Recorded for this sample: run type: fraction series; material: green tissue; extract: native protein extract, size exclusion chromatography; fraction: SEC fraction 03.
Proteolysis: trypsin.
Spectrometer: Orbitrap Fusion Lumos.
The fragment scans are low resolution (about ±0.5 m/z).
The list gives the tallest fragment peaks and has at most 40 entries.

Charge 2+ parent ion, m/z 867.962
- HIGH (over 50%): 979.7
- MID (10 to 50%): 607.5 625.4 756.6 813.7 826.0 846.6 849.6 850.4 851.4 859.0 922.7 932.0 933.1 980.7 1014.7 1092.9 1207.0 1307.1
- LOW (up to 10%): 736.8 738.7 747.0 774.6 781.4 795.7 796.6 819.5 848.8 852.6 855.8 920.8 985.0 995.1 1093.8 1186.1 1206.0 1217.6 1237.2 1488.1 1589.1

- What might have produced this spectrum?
  EDALTLLGADEFLVTK - 0.99

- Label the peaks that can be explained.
  607.5: y5, 625.4: b6-H2O, 736.8: y6, 738.7: b7-H2O, 756.6: b7, 795.7: b8-H2O, 813.7: b8, 859.0: parent-H2O^2, 922.7: y8, 979.7: y9, 980.7: y9 M+1, 1092.9: y10, 1093.8: y10 M+1, 1206.0: y11, 1307.1: y12, 1488.1: b14

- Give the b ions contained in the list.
  b7, b8 and b14.